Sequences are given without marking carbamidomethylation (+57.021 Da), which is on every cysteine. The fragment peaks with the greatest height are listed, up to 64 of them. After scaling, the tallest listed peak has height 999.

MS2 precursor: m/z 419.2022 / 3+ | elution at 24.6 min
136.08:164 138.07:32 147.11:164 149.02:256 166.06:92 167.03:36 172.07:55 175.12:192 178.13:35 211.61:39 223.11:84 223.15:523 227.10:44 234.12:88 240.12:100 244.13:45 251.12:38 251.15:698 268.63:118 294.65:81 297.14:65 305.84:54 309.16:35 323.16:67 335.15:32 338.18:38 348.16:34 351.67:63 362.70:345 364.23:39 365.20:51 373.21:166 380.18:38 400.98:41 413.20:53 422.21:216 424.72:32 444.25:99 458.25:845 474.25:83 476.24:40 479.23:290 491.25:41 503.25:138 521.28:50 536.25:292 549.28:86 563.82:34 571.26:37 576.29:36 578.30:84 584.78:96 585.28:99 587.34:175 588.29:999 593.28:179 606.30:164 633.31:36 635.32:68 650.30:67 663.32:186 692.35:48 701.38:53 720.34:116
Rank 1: unassigned

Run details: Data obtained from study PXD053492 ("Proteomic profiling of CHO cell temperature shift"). Material from Cricetulus griseus was analysed. Experimental condition: strain: CHO-K1 (monoclonal antibody producing); material: cells; medium: SFM-II; treatment: 37 °C (no shift). The protease used was trypsin. Mass spectrometer Orbitrap Eclipse, fragmentation HCD.